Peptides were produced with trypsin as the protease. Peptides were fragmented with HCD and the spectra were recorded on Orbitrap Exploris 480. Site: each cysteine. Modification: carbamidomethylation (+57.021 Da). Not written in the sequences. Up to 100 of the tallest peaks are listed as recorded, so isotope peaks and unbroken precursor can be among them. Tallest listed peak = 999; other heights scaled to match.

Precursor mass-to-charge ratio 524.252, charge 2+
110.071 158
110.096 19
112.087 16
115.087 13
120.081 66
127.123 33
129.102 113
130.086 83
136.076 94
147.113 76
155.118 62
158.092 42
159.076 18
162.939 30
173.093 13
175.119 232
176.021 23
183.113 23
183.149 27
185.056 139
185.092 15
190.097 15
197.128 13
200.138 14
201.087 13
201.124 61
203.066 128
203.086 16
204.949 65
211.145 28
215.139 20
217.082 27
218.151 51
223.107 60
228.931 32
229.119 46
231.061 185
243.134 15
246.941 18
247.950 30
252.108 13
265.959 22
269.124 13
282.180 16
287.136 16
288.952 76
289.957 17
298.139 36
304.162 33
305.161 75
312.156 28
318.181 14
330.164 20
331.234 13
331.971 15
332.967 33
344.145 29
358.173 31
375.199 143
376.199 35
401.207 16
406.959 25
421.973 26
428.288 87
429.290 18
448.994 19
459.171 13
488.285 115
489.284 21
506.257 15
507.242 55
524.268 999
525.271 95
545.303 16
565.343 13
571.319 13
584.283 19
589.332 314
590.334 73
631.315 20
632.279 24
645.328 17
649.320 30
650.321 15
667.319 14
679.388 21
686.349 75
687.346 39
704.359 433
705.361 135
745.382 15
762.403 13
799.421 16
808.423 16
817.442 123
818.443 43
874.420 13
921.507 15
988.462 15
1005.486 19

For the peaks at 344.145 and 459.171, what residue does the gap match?
The peaks are 115.026 apart, matching aspartate (D) with residue mass 115.027.

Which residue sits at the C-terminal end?
R, that is, arginine.

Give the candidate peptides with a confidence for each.
N(deam)DLDTLAER
Est. probability: 0.98

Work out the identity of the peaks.
112.087 R-NH3 immonium, 158.092 y1-NH3, 173.093 AE-CO internal, 175.119 y1, 197.128 TL-H2O internal, 201.087 AE internal, 201.124 DL-CO internal, 203.066 a2, 215.139 TL internal, 217.082 DT internal, 229.119 DL internal, 231.061 b2, 287.136 y2-NH3, 304.162 y2, 312.156 LDT-H2O internal, 330.164 LDT internal, 344.145 b3, 358.173 y3-NH3, 375.199 y3, 376.199 y3 13C, 459.171 b4, 488.285 y4, 489.284 y4 13C, 571.319 y5-H2O, 589.332 y5, 590.334 y5 13C, 686.349 y6-H2O, 687.346 y6-H2O 13C, 704.359 y6, 705.361 y6 13C, 817.442 y7, 818.443 y7 13C

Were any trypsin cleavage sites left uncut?
None present.

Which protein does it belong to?
Apolipophorins (A0A8R2AHC4), residues 2394 to 2402; it is shared, with other genes numbering 2.

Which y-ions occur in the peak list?
y1, y2, y3, y4, y5, y6 and y7.